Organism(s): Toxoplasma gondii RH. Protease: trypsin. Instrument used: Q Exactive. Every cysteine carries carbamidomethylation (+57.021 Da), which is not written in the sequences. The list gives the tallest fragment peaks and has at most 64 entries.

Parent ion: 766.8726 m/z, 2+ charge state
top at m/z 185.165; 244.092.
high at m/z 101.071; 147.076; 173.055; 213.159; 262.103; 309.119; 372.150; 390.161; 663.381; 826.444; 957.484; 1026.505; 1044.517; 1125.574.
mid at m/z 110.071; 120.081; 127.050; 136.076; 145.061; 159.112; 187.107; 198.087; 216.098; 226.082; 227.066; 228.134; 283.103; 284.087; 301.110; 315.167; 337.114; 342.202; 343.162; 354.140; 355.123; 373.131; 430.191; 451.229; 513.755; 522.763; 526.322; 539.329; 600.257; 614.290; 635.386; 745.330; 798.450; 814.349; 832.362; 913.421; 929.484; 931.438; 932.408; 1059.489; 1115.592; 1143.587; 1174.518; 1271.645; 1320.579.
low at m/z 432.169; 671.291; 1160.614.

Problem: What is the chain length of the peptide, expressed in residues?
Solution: 14 amino acid residues.

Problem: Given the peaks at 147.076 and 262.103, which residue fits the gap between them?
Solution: Observed 115.027, residue mass 115.027, matched to aspartate (D).

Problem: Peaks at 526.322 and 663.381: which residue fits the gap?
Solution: The interval measures 137.059 and matches histidine (H), residue mass 137.059.

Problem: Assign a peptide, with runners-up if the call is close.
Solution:
1. LVELAHYMSVQDGA (0.99)

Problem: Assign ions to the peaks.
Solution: 147.08: y2 | 262.10: y3 | 390.16: y4 | 1320.58: y12 | 213.16: b2 | 342.20: b3 | 526.32: b5 | 663.38: b6 | 826.44: b7 | 957.48: b8 | 1044.52: b9 | 522.76: b9^2 | 1143.59: b10 | 1271.65: b11 | 244.09: y3-H2O | 372.15: y4-H2O | 373.13: y4-NH3 | 1174.52: y11-NH3 | 1026.51: b9-H2O | 513.76: b9-H2O^2 | 1125.57: b10-H2O | 185.17: a2 | 635.39: a6 | 798.45: a7 | 929.48: a8 | 1115.59: a10 | 145.06: int(DG-CO) | 159.11: int(SV-CO) | 173.06: int(DG) | 187.11: int(SV) | 228.13: int(VQ) | 315.17: int(SVQ) | 343.16: int(VQD) | 430.19: int(SVQD) | 432.17: int(HYM) | 451.23: int(ELAH) | 101.07: imm. Q | 110.07: imm. H | 136.08: imm. Y

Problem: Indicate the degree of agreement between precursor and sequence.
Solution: We calculate m/z 766.8743, so the error is -2.2 ppm.

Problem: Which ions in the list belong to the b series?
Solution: b2, b3, b5, b6, b7, b8, b9, b10 and b11.

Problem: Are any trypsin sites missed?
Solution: No missed cleavages.

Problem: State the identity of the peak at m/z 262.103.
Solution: That peak, m/z 262.103, is y3: the last 3 residues (DGA), charge 1+.